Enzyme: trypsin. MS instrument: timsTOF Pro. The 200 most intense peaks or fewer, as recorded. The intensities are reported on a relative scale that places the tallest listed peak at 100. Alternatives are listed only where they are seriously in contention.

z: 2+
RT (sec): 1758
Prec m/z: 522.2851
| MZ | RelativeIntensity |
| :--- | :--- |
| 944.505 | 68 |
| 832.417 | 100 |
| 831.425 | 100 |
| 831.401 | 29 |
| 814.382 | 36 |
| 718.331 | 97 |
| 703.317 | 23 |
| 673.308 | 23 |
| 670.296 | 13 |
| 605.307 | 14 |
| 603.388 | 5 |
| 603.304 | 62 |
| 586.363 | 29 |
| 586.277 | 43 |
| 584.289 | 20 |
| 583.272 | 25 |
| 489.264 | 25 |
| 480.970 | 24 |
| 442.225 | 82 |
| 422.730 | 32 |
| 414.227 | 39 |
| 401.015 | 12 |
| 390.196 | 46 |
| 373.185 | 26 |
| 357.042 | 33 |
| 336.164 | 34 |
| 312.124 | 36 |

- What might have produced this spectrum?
  VLLDNVENK, near certain

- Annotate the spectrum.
  - 390.196: y3
- 442.225: int LDNV
- 489.264: y4
- 586.277: y5-NH3
- 603.304: y5
- 718.331: y6
- 814.382: y7-NH3
- 831.425: y7
- 944.505: y8